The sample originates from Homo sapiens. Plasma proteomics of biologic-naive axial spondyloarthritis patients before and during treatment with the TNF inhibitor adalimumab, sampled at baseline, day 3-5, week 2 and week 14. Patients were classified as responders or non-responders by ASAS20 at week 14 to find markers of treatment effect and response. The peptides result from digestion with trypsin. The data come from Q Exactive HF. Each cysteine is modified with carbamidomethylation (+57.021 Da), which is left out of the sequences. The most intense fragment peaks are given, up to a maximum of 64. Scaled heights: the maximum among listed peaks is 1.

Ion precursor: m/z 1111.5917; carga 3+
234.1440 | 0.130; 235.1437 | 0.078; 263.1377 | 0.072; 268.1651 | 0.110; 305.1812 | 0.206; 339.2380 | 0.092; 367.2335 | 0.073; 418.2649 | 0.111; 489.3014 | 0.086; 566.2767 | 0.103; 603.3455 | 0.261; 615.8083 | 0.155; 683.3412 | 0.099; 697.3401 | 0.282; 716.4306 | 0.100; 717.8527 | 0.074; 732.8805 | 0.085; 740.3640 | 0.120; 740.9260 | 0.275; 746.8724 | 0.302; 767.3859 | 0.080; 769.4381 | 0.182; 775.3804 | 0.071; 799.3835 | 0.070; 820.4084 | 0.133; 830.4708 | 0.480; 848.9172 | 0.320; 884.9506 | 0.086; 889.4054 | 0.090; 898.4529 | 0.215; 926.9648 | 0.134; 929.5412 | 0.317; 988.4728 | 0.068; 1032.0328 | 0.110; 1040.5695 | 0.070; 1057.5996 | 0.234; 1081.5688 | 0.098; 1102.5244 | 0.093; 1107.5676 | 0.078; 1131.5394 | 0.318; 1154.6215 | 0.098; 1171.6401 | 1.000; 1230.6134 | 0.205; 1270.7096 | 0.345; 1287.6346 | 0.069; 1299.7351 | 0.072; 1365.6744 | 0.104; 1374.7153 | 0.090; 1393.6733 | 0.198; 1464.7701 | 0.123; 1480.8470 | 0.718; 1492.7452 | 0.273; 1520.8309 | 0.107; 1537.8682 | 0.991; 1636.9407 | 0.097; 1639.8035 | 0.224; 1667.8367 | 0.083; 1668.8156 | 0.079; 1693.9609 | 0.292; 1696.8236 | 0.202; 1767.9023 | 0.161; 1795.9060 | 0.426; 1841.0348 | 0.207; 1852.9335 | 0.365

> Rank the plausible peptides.
KNPREDYLDVYVFGVGPLVNQVNINALASK
Estimated confidence: high, 99%
Alternatives: -

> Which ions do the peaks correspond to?
- 1171.6401: y11
- 1537.8682: y15
- 1480.8470: y14
- 830.4708: y8
- 1795.9060: b15
- 1852.9335: b16
- 1270.7096: y12
- 848.9172: b14²⁺
- 1131.5394: b9
- 929.5412: y9
- 746.8724: b12²⁺
- 1693.9609: y17
- 697.3401: b11²⁺
- 740.9260: y14²⁺
- 1492.7452: b12
- 603.3455: y6
- 1057.5996: y10
- 1639.8035: b13
- 898.4529: b15²⁺
- 1841.0348: y18
- 305.1812: y3
- 1230.6134: b10
- 1696.8236: b14
- 1393.6733: b11
- 769.4381: y15²⁺
- 1767.9023: a15
- 615.8083: b10²⁺
- 926.9648: b16²⁺
- 820.4084: b13²⁺
- 234.1440: y2
- 740.3640: b6
- 418.2649: y4
- 1032.0328: b18²⁺
- 268.1651: internal GPL
- 1520.8309: y15-NH3
- 1365.6744: a11
- 566.2767: b9²⁺
- 716.4306: y7
- 1081.5688: b19²⁺
- 1154.6215: y11-NH3
- 1636.9407: y16
- 489.3014: y5
- 235.1437: internal VY-CO
- 367.2335: internal VGPL
- 263.1377: internal VY
- 1040.5695: y10-NH3

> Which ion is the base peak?
That peak, m/z 1171.6401, is y11: the last 11 residues (NQVNINALASK), charge 1+.

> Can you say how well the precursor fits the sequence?
The computed m/z is 1111.5928; the error is therefore -1.0 ppm.

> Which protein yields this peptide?
Complement factor B (CFB, P00751), residues 416 to 445.